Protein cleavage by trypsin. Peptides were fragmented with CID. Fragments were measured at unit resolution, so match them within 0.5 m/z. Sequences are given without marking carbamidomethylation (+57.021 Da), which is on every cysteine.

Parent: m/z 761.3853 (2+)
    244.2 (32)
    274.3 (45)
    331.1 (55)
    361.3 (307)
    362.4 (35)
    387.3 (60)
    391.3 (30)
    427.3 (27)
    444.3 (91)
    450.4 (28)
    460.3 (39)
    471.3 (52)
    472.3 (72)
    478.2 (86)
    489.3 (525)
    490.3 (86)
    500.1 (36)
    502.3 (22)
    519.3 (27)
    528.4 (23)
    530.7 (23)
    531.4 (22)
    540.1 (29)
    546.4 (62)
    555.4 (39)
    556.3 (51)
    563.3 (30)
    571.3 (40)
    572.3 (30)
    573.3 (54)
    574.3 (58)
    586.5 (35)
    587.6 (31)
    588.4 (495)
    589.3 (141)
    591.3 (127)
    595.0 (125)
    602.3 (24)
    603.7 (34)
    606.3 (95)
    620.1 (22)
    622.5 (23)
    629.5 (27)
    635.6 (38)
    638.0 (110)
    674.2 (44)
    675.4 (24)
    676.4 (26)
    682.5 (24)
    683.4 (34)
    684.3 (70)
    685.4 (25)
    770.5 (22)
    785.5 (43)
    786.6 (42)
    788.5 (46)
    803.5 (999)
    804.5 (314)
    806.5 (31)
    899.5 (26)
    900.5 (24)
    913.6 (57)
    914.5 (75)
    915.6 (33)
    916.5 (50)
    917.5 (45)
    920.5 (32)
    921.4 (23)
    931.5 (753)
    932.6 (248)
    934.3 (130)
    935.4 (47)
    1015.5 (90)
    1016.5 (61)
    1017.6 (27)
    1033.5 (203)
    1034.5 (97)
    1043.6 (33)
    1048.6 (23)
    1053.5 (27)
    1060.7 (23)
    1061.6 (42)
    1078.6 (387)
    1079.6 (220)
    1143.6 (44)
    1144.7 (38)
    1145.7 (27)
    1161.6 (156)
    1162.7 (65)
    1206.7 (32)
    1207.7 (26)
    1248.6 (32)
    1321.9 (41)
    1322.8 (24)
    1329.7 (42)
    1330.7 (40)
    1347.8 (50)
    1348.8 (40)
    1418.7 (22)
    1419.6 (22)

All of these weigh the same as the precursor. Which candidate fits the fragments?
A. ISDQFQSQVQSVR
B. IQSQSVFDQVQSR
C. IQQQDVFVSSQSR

A, namely ISDQFQSQVQSVR. Match counts for b and y ions: 19 for A, 3 for B and 1 for C.

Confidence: very strong
Interpreted peaks: 274.3 y2 | 361.3 y3 | 362.4 y3+i | 427.3 b4-NH3 | 444.3 b4 | 471.3 y4-H2O | 472.3 y4-NH3 | 489.3 y4 | 490.3 y4+i | 563.3 a5 | 573.3 b5-H2O | 574.3 b5-NH3 | 588.4 y5 | 589.3 y5+i | 591.3 b5 | 595.0 y10-H2O^2 | 785.5 y7-H2O | 788.5 b7-H2O | 803.5 y7 | 804.5 y7+i | 806.5 b7 | 913.6 y8-H2O | 914.5 y8-NH3 | 915.6 y8-NH3+i | 916.5 b8-H2O | 931.5 y8 | 932.6 y8+i | 934.3 b8 | 935.4 b8+i | 1015.5 b9-H2O | 1033.5 b9 | 1034.5 b9+i | 1060.7 y9-H2O | 1061.6 y9-NH3 | 1078.6 y9 | 1079.6 y9+i | 1143.6 b10-H2O | 1161.6 b10 | 1162.7 b10+i | 1206.7 y10 | 1207.7 y10+i | 1248.6 b11 | 1329.7 b12-H2O | 1347.8 b12 | 1348.8 b12+i